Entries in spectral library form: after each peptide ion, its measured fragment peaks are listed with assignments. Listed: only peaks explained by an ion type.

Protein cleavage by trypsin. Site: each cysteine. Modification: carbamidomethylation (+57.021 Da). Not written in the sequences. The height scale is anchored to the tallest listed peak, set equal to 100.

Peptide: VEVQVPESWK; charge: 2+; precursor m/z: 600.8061
Masse 229.11 Int. 4 <b(2)>;
Masse 327.20 Int. 9 <internal VQV>;
Masse 328.18 Int. 23 <b(3)>;
Masse 420.22 Int. 5 <y(3)>;
Masse 456.24 Int. 24 <b(4)>;
Masse 549.26 Int. 5 <y(4)>;
Masse 551.28 Int. 4 <y(9)++>;
Masse 555.31 Int. 6 <b(5)>;
Masse 592.31 Int. 4 <p-NH3++>;
Masse 646.32 Int. 100 <y(5)>;
Masse 745.38 Int. 32 <y(6)>;
Masse 855.43 Int. 15 <y(7)-H2O>;
Masse 856.41 Int. 15 <y(7)-NH3>;
Masse 873.44 Int. 31 <y(7)>;
Masse 972.51 Int. 25 <y(8)>;
Masse 1101.55 Int. 9 <y(9)>
Confidence: 90%

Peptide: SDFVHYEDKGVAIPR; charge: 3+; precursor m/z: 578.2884
Masse 332.12 Int. 2 <b(3)-H2O>;
Masse 350.13 Int. 8 <b(3)>;
Masse 385.25 Int. 4 <y(3)>;
Masse 408.14 Int. 3 <internal YED>;
Masse 456.29 Int. 25 <y(4)>;
Masse 510.93 Int. 3 <y(13)+++>;
Masse 511.27 Int. 3 <y(13)+++ isotope>;
Masse 555.35 Int. 8 <y(5)>;
Masse 565.30 Int. 3 <y(10)-H2O++>;
Masse 572.29 Int. 7 <p-H2O+++>;
Masse 574.31 Int. 8 <y(10)++>;
Masse 581.24 Int. 4 <b(10)-NH3++>;
Masse 612.38 Int. 28 <y(6)>;
Masse 642.84 Int. 12 <y(11)++>;
Masse 878.36 Int. 5 <b(7)>;
Masse 993.40 Int. 8 <b(8)>;
Masse 1284.66 Int. 35 <y(11)>;
Masse 1383.73 Int. 12 <y(12)>;
Masse 1732.85 Int. 100 <p>
Confidence: 99%